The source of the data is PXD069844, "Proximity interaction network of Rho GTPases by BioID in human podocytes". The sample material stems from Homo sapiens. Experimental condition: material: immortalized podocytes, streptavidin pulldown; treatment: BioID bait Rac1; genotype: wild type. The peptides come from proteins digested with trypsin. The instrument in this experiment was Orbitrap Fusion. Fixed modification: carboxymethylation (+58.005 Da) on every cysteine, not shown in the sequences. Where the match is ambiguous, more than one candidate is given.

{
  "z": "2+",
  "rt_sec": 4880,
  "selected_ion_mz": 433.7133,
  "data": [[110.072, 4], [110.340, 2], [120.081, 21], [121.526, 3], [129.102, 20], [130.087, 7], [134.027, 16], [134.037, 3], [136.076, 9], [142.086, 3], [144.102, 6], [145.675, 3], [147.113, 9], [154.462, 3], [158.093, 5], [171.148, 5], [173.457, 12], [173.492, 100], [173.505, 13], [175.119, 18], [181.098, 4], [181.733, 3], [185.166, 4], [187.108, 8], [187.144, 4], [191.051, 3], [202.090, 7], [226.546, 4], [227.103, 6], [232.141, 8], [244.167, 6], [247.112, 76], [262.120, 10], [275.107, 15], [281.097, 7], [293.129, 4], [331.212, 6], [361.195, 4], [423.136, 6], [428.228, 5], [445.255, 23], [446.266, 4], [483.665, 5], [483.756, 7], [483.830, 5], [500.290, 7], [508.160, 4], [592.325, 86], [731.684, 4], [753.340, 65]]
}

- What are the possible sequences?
  LCFNVGR 99%

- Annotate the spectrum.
  175.12,y1
232.14,y2
331.21,y3
445.26,y4
592.33,y5
753.34,y6
275.11,b2
158.09,y1-NH3
428.23,y4-NH3
247.11,a2
262.12,int FN
423.14,int CFN
120.08,imm. F

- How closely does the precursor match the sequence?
  m/z (calc) = 433.7131; error = +0.5 ppm.